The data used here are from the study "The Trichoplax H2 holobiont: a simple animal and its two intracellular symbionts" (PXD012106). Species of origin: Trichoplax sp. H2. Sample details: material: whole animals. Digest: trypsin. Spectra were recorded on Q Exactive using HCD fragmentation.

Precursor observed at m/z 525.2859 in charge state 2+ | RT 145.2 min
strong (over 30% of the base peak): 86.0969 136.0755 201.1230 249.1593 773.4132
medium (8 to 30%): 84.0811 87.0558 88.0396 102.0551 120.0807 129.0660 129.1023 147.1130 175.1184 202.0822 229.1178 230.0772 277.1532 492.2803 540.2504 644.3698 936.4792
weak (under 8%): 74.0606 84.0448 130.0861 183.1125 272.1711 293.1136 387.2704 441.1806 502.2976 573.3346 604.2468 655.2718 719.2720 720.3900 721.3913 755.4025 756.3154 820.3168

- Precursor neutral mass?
  First m/z − 1.00728, then × 2: 1048.557 Da.

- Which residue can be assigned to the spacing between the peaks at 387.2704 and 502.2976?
  gap=115.0272; residue=aspartate (D); residue mass=115.0269

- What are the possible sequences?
  1. IYEAADLVR: 0.99

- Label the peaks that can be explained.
  84.04: immonium E-18, 86.10: immonium L/I, 88.04: immonium D, 102.06: immonium E, 136.08: immonium Y, 175.12: y1, 249.16: a2, 277.15: b2, 293.11: int. YE, 387.27: y3, 502.30: y4, 573.33: y5, 644.37: y6, 755.40: y7-18, 773.41: y7, 936.48: y8
Likely co-fragmented peptide: DLTDYM[Oxidation]M[Oxidation]K/2 at m/z 524.72, with 147.11: y1, 229.12: b2, 441.18: y3, 604.25: y4, 719.27: y5, 820.32: y6